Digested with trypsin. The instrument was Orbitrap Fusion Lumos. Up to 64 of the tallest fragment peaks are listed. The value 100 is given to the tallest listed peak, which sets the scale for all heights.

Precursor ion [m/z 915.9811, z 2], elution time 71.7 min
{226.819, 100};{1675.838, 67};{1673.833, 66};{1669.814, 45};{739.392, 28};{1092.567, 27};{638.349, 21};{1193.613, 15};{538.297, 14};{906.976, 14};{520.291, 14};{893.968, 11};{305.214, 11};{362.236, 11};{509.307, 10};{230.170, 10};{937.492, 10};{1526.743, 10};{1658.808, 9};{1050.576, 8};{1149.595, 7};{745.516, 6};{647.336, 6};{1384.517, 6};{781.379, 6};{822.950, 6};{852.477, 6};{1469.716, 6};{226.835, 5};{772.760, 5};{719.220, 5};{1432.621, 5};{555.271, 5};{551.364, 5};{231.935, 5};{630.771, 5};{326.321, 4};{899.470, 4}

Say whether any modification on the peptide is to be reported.
Affirmative: a TMTpro tag on the N-terminus.

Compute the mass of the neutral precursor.
It comes to 1829.948 Da, via (m/z − 1.00728) × 2.

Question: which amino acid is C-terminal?
It is arginine (R).

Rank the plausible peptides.
- (tmtpro)-GFETPTINELSYR (prob. 99%)

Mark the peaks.
739.392 is b4, 1092.567 is y9, 638.349 is b3, 1193.613 is y10, 538.297 is y4, 906.976 is prec-H2O^2, 520.291 is y4-H2O, 305.214 is intact tag, 362.236 is b1, 509.307 is b2, 937.492 is b6, 1050.576 is b7, 781.379 is y6, 1469.716 is y12

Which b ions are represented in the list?
b1, b2, b3, b4, b6 and b7.